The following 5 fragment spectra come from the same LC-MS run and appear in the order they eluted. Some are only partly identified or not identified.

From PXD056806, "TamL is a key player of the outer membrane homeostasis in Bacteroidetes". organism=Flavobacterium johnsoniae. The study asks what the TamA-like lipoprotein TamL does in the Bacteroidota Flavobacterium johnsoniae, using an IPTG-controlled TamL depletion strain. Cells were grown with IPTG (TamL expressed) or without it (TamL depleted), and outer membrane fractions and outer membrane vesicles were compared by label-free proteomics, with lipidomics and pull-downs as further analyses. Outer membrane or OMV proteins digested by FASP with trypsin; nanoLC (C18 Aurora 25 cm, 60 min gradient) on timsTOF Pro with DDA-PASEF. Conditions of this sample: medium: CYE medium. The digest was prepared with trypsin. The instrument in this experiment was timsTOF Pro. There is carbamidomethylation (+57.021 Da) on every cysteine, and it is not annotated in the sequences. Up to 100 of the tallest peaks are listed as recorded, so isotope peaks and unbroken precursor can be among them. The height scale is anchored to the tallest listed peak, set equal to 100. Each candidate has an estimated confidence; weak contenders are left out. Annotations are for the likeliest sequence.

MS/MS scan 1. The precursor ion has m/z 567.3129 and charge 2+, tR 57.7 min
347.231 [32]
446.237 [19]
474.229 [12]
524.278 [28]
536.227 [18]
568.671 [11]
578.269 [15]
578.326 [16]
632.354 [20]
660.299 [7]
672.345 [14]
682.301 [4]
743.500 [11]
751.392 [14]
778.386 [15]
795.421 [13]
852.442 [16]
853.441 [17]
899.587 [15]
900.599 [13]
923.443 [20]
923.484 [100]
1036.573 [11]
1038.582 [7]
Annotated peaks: [(347.231, "y3 +SLK"), (632.354, "y6 +AVD"), (795.421, "y7 +Y"), (852.442, "y8 +G"), (923.484, "y9 +A"), (1036.573, "y10 +L"), (778.386, "y7-NH3"), (853.441, "y8 isotope")]
Sequence: PLAGYAVDSLK
Assignment confidence: 0.99
Formula: C52H84N12O16
Cleavage: one end was not made by the enzyme

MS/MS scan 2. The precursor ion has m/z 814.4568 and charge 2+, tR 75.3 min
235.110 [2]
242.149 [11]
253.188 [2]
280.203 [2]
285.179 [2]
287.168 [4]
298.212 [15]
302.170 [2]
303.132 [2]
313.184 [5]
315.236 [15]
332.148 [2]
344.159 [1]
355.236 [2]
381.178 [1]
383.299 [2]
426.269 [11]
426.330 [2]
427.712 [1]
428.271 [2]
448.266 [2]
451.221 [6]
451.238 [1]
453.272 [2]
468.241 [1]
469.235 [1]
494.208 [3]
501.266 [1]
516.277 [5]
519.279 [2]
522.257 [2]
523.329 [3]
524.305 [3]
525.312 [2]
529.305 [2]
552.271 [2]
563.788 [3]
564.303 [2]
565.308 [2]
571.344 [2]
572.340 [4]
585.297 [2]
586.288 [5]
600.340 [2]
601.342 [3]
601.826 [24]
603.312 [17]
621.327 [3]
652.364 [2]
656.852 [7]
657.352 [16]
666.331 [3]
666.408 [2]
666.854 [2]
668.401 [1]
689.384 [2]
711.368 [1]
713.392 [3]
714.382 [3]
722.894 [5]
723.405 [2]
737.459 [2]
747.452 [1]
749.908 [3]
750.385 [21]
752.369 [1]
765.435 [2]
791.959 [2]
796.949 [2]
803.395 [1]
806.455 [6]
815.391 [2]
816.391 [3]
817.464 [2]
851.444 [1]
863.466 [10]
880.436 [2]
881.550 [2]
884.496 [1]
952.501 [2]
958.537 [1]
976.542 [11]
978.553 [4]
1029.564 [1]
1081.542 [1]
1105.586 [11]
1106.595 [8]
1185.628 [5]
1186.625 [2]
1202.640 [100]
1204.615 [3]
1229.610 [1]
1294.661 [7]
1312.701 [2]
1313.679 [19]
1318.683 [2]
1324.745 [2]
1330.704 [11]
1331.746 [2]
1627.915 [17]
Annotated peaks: [(287.168, "y3 +GT(-h2o)K"), (516.277, "y5 +TQ"), (603.312, "y6 +S"), (750.385, "y7 +F"), (863.466, "y8 +L"), (976.542, "y9 +L"), (1105.586, "y10 +E"), (1202.640, "y11 +P"), (601.826, "y11 2+"), (1330.704, "y12 +Q"), (298.212, "b3 +LAI"), (426.269, "b4 +Q"), (523.329, "b5 +P"), (652.364, "b6 +E"), (585.297, "y6-H2O"), (586.288, "y6-NH3"), (958.537, "y9-H2O"), (1185.628, "y11-NH3"), (1312.701, "y12-H2O"), (1313.679, "y12-NH3"), (656.852, "y12-H2O 2+"), (657.352, "y12-NH3 2+"), (713.392, "y13-H2O 2+"), (280.203, "b3-H2O"), (747.452, "b7-H2O"), (1627.915, "parent"), (235.110, "int(FS)"), (242.149, "int(IQ)"), (313.184, "int(AIQ)"), (453.272, "int(PELL)"), (600.340, "int(PELLF)"), (1106.595, "y10 isotope"), (1186.625, "y11-NH3 isotope")]
Sequence: LAIQPELLFSTQGT(-h2o)K
Assignment confidence: 0.75
Other candidates: LAIQPELLFST(-h2o)QGTK (confidence 0.15)

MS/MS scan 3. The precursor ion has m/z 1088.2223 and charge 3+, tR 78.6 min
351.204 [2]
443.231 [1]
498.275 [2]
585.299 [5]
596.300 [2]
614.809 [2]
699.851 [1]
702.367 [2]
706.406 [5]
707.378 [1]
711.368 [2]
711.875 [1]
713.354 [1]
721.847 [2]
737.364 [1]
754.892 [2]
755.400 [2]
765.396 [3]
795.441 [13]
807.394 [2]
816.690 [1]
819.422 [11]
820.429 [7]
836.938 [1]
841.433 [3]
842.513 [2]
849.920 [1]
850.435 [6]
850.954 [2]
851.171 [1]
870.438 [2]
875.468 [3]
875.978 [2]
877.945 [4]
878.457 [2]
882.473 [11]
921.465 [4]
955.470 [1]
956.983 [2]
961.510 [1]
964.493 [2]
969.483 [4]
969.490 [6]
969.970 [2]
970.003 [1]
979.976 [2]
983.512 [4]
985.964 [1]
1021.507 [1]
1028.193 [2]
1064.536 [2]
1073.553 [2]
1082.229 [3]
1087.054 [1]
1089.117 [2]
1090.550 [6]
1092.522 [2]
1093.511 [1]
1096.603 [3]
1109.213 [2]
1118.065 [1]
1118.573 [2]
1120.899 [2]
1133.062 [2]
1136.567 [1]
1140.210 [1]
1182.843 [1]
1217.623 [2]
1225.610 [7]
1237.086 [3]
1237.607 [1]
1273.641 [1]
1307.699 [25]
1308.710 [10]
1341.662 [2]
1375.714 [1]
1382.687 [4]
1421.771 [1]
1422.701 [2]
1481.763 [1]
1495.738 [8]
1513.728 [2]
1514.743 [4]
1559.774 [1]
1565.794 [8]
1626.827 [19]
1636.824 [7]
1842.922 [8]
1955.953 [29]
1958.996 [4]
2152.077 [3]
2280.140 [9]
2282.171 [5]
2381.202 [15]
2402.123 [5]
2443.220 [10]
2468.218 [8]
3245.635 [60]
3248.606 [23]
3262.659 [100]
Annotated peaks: [(351.204, "y3 +GFK"), (498.275, "y4 +F"), (585.299, "y5 +S"), (795.441, "y7 +PL"), (882.473, "y8 +S"), (983.512, "y9 +T"), (1096.603, "y10 +L"), (1307.699, "y12 +PN"), (711.368, "y13 2+ +N"), (754.892, "y14 2+ +S"), (1565.794, "y15 +G"), (1636.824, "y16 +A"), (875.468, "y17 2+ +L"), (961.510, "y19 2+ +TA"), (2443.220, "y23"), (1064.536, "b10"), (1341.662, "b12 +YN"), (721.847, "b13 2+ +T"), (1513.728, "b14 +A"), (1626.827, "b15 +L"), (877.945, "b17 2+ +AG"), (921.465, "b18 2+ +S"), (1955.953, "b19 +N"), (2280.140, "b22 +PNL"), (2381.202, "b23 +T"), (2468.218, "b24 +S"), (702.367, "y13-H2O 2+"), (713.354, "b13-NH3 2+"), (1495.738, "b14-H2O"), (969.483, "b19-H2O 2+"), (969.970, "b19-NH3 2+"), (1225.610, "b24-H2O 2+"), (1082.229, "parent-H2O 3+"), (3262.659, "parent"), (711.875, "y13 2+ isotope"), (755.400, "y14 2+ isotope"), (1308.710, "y12 isotope")]
Sequence: LAHVANVDPFYNTALAGSNPNLTSPLSFGFK
Assignment confidence: 0.99
Formula: C150H224N38O44
Cleavage: one end was not made by the enzyme

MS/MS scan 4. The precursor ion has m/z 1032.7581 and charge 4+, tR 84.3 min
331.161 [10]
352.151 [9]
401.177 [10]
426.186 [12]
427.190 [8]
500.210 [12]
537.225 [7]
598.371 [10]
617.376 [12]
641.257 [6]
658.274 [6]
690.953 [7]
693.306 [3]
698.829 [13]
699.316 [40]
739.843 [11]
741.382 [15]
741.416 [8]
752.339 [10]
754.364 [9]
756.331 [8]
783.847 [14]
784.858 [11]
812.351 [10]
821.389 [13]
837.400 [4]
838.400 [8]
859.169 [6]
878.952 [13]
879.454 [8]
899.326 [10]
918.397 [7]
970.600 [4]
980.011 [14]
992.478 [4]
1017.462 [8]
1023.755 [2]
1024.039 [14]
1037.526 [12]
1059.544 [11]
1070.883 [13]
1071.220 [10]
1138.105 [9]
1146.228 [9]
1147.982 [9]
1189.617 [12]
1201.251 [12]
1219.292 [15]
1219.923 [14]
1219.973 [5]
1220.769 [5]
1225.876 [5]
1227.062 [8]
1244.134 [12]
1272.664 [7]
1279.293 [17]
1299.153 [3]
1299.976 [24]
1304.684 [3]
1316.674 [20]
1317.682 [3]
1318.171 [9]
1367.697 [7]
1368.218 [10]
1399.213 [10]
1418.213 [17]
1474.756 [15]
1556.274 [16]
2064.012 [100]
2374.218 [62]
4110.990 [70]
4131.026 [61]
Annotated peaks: [(970.600, "y9"), (878.952, "y15 2+"), (2374.218, "y21"), (1244.134, "y22 2+ +I"), (1272.664, "y23 2+ +G"), (1474.756, "y27 2+"), (1556.274, "y28 2+ +Y"), (1070.883, "y29 3+ +V"), (401.177, "b5"), (658.274, "b8 +AAD"), (918.397, "b10 +PY"), (1017.462, "b11 +V"), (641.257, "b8-NH3"), (879.454, "y15 2+ isotope"), (1071.220, "y29 3+ isotope")]
Sequence: TGAGNAADPYVYN(deam)TTSGITQTSSINSHDWFGALINLNKK
Assignment confidence: 0.50
Other candidates: TGAGNAADPYVYNTTSGITQ(deam)TSSINSHDWFGALINLNKK (confidence 0.10); TGAGNAADPYVYNTTSGITQTSSINSHDWFGALINLNKK via the M+1 peak (confidence 0.10)

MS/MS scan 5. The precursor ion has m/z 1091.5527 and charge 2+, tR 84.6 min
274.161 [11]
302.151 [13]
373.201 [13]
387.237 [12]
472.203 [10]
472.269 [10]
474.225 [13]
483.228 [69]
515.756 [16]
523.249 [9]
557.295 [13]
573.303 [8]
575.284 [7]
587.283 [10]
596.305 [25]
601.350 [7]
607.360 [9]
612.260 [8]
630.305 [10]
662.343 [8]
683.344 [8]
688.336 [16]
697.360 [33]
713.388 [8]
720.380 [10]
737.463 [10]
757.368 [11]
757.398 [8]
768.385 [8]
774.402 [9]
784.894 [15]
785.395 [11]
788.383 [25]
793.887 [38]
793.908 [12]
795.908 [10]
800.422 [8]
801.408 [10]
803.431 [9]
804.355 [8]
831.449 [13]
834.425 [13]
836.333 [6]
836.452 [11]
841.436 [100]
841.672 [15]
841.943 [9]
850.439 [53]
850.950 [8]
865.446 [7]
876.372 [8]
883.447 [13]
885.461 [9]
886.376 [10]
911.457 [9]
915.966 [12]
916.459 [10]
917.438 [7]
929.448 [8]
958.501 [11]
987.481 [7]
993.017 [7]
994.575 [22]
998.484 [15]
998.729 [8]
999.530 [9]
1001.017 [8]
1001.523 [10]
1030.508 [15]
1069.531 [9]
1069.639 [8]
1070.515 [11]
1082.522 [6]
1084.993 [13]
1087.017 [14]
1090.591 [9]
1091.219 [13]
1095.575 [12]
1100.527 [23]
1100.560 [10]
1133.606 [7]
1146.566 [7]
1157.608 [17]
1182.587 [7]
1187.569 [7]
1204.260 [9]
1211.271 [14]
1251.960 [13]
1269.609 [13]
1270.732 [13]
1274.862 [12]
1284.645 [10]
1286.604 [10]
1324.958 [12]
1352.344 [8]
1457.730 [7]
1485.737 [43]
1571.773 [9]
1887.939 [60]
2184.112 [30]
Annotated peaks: [(483.228, "y4"), (697.360, "y6 +TI"), (1095.575, "y10"), (788.383, "b8"), (1030.508, "b10 +IE"), (1485.737, "b15"), (1887.939, "b19"), (883.447, "b9-H2O"), (302.151, "int(IMG)")]
Sequence: ELTAGTQSIEGLGDITIMGLY
Assignment confidence: 0.90
Formula: C95H156N22O34S
Cleavage: one end was not made by the enzyme